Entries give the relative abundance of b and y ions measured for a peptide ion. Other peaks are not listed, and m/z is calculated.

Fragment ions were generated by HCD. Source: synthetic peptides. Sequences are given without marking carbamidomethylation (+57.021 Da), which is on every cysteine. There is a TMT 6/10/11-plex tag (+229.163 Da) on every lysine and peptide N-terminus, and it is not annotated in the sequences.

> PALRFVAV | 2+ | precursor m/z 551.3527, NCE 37
BEGIN PEAKS
118.086, 24 [y1]
189.123, 54 [y2]
334.226, 100 [b4++]
398.260, 44 [b2]
407.760, 31 [b5++]
457.295, 53 [b6++]
492.813, 57 [b7++]
511.344, 47 [b3]
591.361, 11 [y5]
704.445, 14 [y6]
775.482, 23 [y7]
814.514, 6 [b5]
END PEAKS

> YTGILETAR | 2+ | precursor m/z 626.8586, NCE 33
BEGIN PEAKS
175.119, 99 [y1]
246.156, 12 [y2]
347.204, 81 [y3]
393.234, 50 [b1]
476.246, 9 [y4]
494.281, 19 [b2]
551.303, 29 [b3]
589.330, 9 [y5]
664.387, 100 [b4]
759.436, 27 [y7]
777.471, 58 [b5]
860.484, 67 [y8]
906.513, 66 [b6]
1007.561, 25 [b7]
1078.598, 16 [b8]
END PEAKS

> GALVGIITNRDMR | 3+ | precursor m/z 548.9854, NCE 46
BEGIN PEAKS
175.119, 56 [y1]
287.192, 13 [b1]
306.159, 100 [y2]
358.229, 38 [b2]
421.186, 4 [y3]
471.313, 50 [b3]
538.287, 1 [y9++]
570.381, 19 [b4]
612.885, 2 [b10++]
627.403, 56 [b5]
670.398, 6 [b11++]
679.882, 1 [y12++]
740.487, 11 [b6]
792.378, 1 [y6]
853.571, 2 [b7]
END PEAKS

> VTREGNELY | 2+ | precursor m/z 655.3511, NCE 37
BEGIN PEAKS
182.081, 22 [y1]
295.165, 10 [y2]
329.239, 20 [b1]
358.219, 4 [b4++]
386.729, 4 [b5++]
430.286, 12 [b2]
443.751, 15 [b6++]
508.272, 100 [b7++]
564.814, 23 [b8++]
586.387, 1 [b3]
772.451, 4 [b5]
880.416, 4 [y7]
886.494, 7 [b6]
981.464, 25 [y8]
1015.537, 18 [b7]
1128.621, 3 [b8]
END PEAKS

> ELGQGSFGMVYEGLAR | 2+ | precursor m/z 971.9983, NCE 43
BEGIN PEAKS
175.119, 55 [y1]
246.156, 10 [y2]
359.213, 100 [b1]
416.262, 57 [y4]
472.297, 28 [b2]
529.318, 21 [b3]
545.304, 7 [y5]
657.377, 19 [b4]
708.367, 10 [y6]
714.398, 14 [b5]
801.430, 18 [b6]
807.436, 4 [y7]
938.476, 3 [y8]
948.499, 8 [b7]
995.498, 9 [y9]
1005.520, 34 [b8]
1136.561, 18 [b9]
1142.566, 5 [y10]
1229.598, 5 [y11]
1235.629, 7 [b10]
1286.620, 11 [y12]
1398.693, 3 [b11]
1414.678, 1 [y13]
1471.700, 8 [y14]
1584.784, 7 [y15]
END PEAKS

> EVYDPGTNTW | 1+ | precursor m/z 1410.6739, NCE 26
BEGIN PEAKS
359.213, 3 [b1]
458.281, 6 [b2]
621.345, 9 [b3]
675.310, 17 [y6]
736.371, 100 [b4]
790.337, 3 [y7]
833.424, 2 [b5]
890.446, 3 [b6]
953.400, 1 [y8]
991.493, 6 [b7]
1105.536, 8 [b8]
1206.584, 9 [b9]
END PEAKS

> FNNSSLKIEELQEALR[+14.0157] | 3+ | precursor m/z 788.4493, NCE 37
BEGIN PEAKS
189.135, 100 [y1]
302.219, 4 [y2]
373.256, 37 [y3]
377.239, 32 [b1]
491.282, 17 [b2]
502.298, 7 [y4]
605.324, 16 [b3]
625.369, 53 [b7++]
630.357, 11 [y5]
681.911, 23 [b8++]
692.357, 11 [b4]
736.438, 10 [y10++]
743.441, 17 [y6]
746.432, 25 [b9++]
779.389, 17 [b5]
792.980, 7 [y11++]
810.953, 40 [b10++]
836.496, 7 [y12++]
867.496, 19 [b11++]
872.484, 19 [y7]
892.473, 12 [b6]
931.525, 17 [b12++]
994.055, 14 [y15++]
996.046, 21 [b13++]
1001.526, 26 [y8]
1031.565, 17 [b14++]
1114.610, 15 [y9]
END PEAKS

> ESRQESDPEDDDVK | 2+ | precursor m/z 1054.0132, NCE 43
BEGIN PEAKS
359.213, 16 [b1]
376.276, 43 [y1]
446.245, 5 [b2]
475.344, 52 [y2]
531.257, 7 [b7++]
590.371, 23 [y3]
602.346, 13 [b3]
701.818, 4 [b10++]
705.398, 8 [y4]
730.405, 5 [b4]
820.425, 5 [y5]
859.447, 10 [b5]
946.479, 7 [b6]
949.468, 5 [y6]
1046.520, 23 [y7]
1061.506, 100 [b7]
1402.628, 5 [b10]
END PEAKS